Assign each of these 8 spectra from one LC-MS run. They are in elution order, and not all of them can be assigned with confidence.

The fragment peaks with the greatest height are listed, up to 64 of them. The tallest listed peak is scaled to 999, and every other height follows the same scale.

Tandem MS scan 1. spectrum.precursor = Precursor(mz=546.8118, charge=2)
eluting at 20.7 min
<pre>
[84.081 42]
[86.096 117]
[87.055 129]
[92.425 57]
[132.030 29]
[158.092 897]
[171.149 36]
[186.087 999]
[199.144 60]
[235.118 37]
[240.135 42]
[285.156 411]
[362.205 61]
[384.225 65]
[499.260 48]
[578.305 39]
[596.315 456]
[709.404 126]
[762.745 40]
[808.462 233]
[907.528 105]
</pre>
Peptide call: (+57.02)-GAVVLPHGTGK
Assignment confidence: 70%
Alternative assignments: something unlisted, probability 30%
Marked peaks:
- 362.21: y4
- 499.26: y5
- 596.32: y6
- 709.40: y7
- 808.46: y8
- 907.53: y9
- 186.09: b2
- 285.16: b3
- 384.23: b4
- 578.31: y6-H2O
- 87.06: a1
- 158.09: a2
- 171.15: internal VV-CO
- 199.14: internal VV
- 235.12: internal PH
- 84.08: imm K-NH3
- 86.10: imm L/I

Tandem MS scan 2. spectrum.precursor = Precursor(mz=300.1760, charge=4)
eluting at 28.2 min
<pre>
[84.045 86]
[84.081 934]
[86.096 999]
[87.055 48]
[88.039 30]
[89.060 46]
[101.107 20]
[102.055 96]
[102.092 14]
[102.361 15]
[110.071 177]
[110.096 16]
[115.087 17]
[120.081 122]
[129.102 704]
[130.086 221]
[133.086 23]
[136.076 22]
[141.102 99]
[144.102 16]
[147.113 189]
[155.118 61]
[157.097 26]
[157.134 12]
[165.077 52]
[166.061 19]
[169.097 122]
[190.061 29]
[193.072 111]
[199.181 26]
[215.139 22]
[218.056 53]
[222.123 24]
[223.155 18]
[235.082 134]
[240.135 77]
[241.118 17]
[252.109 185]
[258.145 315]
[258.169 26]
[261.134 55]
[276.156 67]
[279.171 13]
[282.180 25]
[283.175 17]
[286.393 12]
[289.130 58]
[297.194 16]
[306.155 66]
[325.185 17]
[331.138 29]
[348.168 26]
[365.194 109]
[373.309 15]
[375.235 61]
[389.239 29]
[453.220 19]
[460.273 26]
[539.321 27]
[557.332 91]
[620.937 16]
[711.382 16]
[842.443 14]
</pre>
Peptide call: NHIFKPALEK as its M+1 isotope
Assignment confidence: 99%
Marked peaks:
- 147.11: y1
- 276.16: y2
- 389.24: y3
- 460.27: y4
- 557.33: y5
- 279.17: y5^2
- 252.11: b2
- 365.19: b3
- 129.10: y1-H2O
- 130.09: y1-NH3
- 258.15: y2-H2O
- 539.32: y5-H2O
- 235.08: b2-NH3
- 348.17: b3-NH3
- 87.06: a1
- 141.10: internal PA-CO
- 169.10: internal PA
- 282.18: internal PAL
- 297.19: internal KPA
- 84.05: imm E-H2O
- 84.08: imm K-NH3
- 86.10: imm L/I
- 101.11: imm K
- 102.06: imm E
- 110.07: imm H
- 120.08: imm F

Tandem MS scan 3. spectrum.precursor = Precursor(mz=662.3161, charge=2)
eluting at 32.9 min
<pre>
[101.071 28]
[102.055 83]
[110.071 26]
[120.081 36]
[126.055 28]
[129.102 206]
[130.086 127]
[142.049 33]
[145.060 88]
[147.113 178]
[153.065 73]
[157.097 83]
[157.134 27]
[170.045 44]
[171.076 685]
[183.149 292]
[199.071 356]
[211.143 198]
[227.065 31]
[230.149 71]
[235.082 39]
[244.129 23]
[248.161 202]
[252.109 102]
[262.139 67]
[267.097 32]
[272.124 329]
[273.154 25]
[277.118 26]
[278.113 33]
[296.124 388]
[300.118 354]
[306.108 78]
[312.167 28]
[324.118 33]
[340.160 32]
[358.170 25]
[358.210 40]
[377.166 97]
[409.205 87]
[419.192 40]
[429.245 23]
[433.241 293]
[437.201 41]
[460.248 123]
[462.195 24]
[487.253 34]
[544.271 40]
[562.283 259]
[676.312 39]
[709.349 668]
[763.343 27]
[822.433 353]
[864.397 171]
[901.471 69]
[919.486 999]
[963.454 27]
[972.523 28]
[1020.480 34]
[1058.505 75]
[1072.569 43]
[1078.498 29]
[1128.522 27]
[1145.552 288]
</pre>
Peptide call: VGSGGVTSGEIDDK as its M+3 isotope
Assignment confidence: 90%
Marked peaks:
- 147.11: y1
- 262.14: y2
- 377.17: y3
- 676.31: y6
- 763.34: y7
- 864.40: y8
- 963.45: y9
- 1020.48: y10
- 157.10: b2
- 244.13: b3
- 358.17: b5
- 130.09: y1-NH3
- 340.16: b5-H2O
- 129.10: a2
- 102.06: imm E

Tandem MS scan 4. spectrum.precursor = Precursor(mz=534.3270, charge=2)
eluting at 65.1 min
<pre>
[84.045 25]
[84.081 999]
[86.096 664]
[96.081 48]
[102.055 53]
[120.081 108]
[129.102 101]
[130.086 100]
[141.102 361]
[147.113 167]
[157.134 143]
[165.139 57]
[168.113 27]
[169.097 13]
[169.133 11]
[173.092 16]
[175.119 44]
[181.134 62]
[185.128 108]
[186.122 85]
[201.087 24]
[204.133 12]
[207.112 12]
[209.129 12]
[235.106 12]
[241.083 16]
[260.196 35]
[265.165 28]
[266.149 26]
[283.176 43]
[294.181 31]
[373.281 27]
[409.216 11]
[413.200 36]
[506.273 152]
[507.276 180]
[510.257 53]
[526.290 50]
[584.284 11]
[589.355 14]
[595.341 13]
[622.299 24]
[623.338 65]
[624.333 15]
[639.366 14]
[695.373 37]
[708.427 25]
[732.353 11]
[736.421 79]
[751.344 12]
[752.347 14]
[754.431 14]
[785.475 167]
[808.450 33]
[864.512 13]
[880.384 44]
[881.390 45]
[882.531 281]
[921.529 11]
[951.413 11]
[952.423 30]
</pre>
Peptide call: K(+57.02)PPVTDLIK
Assignment confidence: 50%
Alternative assignments: (+57.02)-KPPVTDLIK, probability 40%
Too few site-determining ions to place the modification firmly.
Marked peaks under the best match:
- 147.11: y1
- 260.20: y2
- 373.28: y3
- 589.36: y5
- 785.48: y7
- 882.53: y8
- 283.18: b2
- 695.37: b6
- 808.45: b7
- 921.53: b8
- 129.10: y1-H2O
- 130.09: y1-NH3
- 864.51: y8-H2O
- 265.17: b2-H2O
- 266.15: b2-NH3
- 294.18: internal PPV
- 413.20: internal PVTD
- 510.26: internal PPVTD
- 526.29: internal PVTDL
- 623.34: internal PPVTDL
- 639.37: internal PVTDLI
- 84.08: imm K-NH3
- 86.10: imm L/I

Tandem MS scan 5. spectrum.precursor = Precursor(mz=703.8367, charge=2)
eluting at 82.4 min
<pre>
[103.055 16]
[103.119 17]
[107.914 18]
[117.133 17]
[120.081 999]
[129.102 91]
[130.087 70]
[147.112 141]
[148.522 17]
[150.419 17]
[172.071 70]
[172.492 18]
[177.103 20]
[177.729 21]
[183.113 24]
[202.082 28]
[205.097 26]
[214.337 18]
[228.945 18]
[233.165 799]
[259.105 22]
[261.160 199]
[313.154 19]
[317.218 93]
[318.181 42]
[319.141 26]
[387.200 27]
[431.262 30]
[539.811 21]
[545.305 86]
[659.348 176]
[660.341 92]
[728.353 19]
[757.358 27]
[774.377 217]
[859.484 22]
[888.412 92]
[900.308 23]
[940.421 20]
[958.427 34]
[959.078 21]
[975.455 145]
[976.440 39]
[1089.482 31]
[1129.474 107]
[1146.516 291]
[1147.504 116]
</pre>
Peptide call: LFGNSNDNNNGLK
Assignment confidence: 70%
Alternative assignments: LFGNSNNDNNGLK, probability 15%; something unlisted, probability 15%
Another sequence also explains some of the peaks.
Marked peaks under the best match:
- 147.11: y1
- 317.22: y3
- 431.26: y4
- 545.31: y5
- 659.35: y6
- 774.38: y7
- 888.41: y8
- 975.46: y9
- 1089.48: y10
- 1146.52: y11
- 261.16: b2
- 318.18: b3
- 129.10: y1-H2O
- 130.09: y1-NH3
- 958.43: y9-NH3
- 1129.47: b11-H2O
- 233.17: a2
- 172.07: internal GN
- 177.10: internal FG-CO
- 202.08: internal NS
- 205.10: internal FG
- 259.11: internal GNS
- 319.14: internal FGN
- 120.08: imm F

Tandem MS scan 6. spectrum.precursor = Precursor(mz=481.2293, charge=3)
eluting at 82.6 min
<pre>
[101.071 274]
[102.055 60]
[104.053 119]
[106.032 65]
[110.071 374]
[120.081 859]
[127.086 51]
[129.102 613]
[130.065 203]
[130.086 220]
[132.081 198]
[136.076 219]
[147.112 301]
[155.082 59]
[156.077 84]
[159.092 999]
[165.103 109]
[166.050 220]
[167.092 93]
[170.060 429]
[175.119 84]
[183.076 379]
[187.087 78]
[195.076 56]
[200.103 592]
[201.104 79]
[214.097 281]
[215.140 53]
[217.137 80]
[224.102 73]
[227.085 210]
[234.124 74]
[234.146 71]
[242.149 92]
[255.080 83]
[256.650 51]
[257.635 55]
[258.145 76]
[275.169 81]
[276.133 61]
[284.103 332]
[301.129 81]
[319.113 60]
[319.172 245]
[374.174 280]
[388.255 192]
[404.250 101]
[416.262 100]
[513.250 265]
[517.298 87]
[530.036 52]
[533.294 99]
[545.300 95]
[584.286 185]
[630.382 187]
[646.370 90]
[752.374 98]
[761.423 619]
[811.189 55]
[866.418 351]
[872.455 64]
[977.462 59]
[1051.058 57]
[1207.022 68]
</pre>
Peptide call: WNFQGGPAAH(+57.02)GSR
Assignment confidence: 75%
Alternative assignments: something unlisted, probability 25%
Marked peaks:
- 175.12: y1
- 319.17: y3
- 513.25: y4
- 584.29: y5
- 752.37: y7
- 866.42: y9
- 301.13: b2
- 284.10: b2-NH3
- 101.07: imm Q
- 110.07: imm H
- 120.08: imm F
- 159.09: imm W

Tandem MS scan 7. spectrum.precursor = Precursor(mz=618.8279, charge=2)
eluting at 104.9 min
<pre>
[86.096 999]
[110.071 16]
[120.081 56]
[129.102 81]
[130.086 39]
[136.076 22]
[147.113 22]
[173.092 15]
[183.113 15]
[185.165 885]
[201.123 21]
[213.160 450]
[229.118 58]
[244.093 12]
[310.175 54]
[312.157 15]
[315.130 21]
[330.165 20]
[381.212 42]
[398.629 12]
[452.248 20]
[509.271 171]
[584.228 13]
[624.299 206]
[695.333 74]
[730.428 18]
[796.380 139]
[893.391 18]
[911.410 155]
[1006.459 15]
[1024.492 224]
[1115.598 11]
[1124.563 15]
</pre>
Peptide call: IVLDTAN(+0.98)GAAYK
Assignment confidence: 99%
Marked peaks:
- 147.11: y1
- 310.18: y2
- 381.21: y3
- 452.25: y4
- 509.27: y5
- 624.30: y6
- 695.33: y7
- 796.38: y8
- 911.41: y9
- 1024.49: y10
- 213.16: b2
- 129.10: y1-H2O
- 130.09: y1-NH3
- 893.39: y9-H2O
- 185.17: a2
- 173.09: internal TA
- 201.12: internal LD-CO
- 229.12: internal LD
- 244.09: internal AN(+0.98)G
- 312.16: internal LDT-H2O
- 315.13: internal AN(+0.98)GA
- 330.17: internal LDT
- 86.10: imm L/I
- 136.08: imm Y

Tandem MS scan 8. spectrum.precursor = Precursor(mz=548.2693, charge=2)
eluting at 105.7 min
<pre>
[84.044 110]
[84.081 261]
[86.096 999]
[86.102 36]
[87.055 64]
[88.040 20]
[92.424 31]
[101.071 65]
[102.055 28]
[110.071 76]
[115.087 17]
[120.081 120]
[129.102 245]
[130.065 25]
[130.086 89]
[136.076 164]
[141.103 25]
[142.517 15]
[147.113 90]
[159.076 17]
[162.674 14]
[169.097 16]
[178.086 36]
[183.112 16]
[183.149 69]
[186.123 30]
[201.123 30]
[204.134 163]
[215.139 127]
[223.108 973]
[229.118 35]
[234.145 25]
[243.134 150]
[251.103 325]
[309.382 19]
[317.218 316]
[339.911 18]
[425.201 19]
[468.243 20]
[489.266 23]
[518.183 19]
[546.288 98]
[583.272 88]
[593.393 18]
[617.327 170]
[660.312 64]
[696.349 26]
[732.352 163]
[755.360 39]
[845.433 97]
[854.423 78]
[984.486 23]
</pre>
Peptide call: SYLDAGGD(+57.02)LK
Assignment confidence: 20%
Alternative assignments: SYLDAGGDLK(+57.02), probability 15%; something unlisted, probability 65%
Too few site-determining ions to place the modification firmly.
Marked peaks under the best match:
- 147.11: y1
- 489.27: y4
- 546.29: y5
- 617.33: y6
- 732.35: y7
- 845.43: y8
- 251.10: b2
- 129.10: y1-H2O
- 130.09: y1-NH3
- 223.11: a2
- 201.12: internal LD-CO
- 229.12: internal LD
- 84.08: imm K-NH3
- 86.10: imm L/I
- 88.04: imm D
- 136.08: imm Y

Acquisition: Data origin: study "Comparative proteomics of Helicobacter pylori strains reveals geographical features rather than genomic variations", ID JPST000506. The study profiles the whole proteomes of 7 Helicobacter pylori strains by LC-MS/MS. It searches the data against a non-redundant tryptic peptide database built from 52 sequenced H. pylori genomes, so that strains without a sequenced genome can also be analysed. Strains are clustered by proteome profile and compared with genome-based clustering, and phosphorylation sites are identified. Experimental condition: organism: Helicobacter pylori. The protease here was trypsin.